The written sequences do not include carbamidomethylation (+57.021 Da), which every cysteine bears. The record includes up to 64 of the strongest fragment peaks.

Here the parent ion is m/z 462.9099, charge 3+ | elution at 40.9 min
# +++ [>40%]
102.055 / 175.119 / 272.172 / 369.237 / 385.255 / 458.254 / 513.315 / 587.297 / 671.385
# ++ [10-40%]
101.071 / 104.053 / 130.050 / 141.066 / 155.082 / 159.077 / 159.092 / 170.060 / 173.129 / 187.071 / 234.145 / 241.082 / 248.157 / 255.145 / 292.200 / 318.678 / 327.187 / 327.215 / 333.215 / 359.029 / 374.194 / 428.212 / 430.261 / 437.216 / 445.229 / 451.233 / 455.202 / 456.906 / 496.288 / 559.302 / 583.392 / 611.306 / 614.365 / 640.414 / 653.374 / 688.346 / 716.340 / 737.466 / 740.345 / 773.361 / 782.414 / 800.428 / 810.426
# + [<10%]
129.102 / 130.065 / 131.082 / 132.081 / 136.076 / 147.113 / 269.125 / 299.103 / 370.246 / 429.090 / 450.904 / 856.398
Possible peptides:
#1 RLGMEEGTQLPR, probability 99%
Elemental formula: C57H99N19O19S
Explained intensity: 60%
Bond coverage: 9 of 11
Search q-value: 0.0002
Residues the ladder does not order: R1-G3
What each peak is: 101.07 (imm Q), 102.06 (imm E), 104.05 (imm M), 131.08 (internal-GT-CO), 141.07 (internal-GT-H2O), 159.08 (internal-GT), 175.12 (y1), 187.07 (internal-EG), 255.15 (y2-NH3), 272.17 (y2), 327.19 (y6-H2O++), 327.22 (b3), 385.26 (y3), 430.26 (a4), 456.91 (parent-H2O+++), 458.25 (b4), 496.29 (y4-NH3), 513.32 (y4), 559.30 (a5), 587.30 (b5), 614.37 (y5), 653.37 (y6-H2O), 671.39 (y6), 688.35 (a6), 716.34 (b6), 773.36 (b7), 782.41 (y7-H2O), 800.43 (y7), 856.40 (b8-H2O)

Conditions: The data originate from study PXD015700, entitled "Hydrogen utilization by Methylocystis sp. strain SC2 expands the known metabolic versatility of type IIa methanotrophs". The biological source of the sample is Methylocystis hydrogenophila. Sample details: strain: SC2; material: cells. Enzyme used for proteolysis: trypsin. Spectra from Q Exactive.